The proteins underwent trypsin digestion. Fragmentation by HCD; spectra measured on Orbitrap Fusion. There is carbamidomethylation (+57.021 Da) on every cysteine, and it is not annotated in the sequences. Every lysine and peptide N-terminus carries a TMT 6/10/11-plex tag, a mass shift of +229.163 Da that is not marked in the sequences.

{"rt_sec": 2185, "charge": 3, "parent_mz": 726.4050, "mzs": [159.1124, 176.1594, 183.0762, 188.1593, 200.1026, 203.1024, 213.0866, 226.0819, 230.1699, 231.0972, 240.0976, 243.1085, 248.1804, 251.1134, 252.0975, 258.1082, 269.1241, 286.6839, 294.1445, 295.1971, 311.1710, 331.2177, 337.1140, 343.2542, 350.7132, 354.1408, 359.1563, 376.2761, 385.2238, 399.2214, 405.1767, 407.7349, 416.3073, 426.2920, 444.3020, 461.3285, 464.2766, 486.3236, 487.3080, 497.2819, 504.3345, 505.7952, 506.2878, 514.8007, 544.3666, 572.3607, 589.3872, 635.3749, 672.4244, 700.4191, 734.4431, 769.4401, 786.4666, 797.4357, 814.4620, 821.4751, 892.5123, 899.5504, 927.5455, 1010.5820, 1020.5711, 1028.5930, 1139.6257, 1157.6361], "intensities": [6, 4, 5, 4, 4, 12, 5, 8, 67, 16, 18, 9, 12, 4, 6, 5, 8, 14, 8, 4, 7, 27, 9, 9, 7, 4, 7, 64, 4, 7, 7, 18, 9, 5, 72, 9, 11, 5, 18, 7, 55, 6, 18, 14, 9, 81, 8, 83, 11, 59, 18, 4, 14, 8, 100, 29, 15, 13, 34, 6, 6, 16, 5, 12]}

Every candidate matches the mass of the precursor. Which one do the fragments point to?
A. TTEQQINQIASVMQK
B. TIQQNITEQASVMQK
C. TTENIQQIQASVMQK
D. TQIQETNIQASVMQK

The peptide is TIQQNITEQASVMQK (B).

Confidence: high, 99%
Peaks accounted for: {"200.1026": "int(QA)", "203.1024": "int(TE-CO)", "213.0866": "int(TE-H2O)", "230.1699": "whole tag", "231.0972": "int(TE)", "240.0976": "int(EQ-H2O)", "243.1085": "int(QN)", "258.1082": "int(EQ)", "331.2177": "b1", "359.1563": "int(TEQ)", "376.2761": "y1", "416.3073": "a2", "426.2920": "b2-H2O", "444.3020": "b2", "486.3236": "y2-H2O", "487.3080": "y2-NH3", "504.3345": "y2", "544.3666": "a3", "572.3607": "b3", "635.3749": "y3", "672.4244": "a4", "700.4191": "b4", "734.4431": "y4", "786.4666": "a5", "797.4357": "b5-NH3", "814.4620": "b5", "821.4751": "y5", "892.5123": "y6", "899.5504": "a6", "927.5455": "b6", "1010.5820": "b7-H2O", "1020.5711": "y7", "1028.5930": "b7", "1139.6257": "b8-H2O", "1157.6361": "b8"}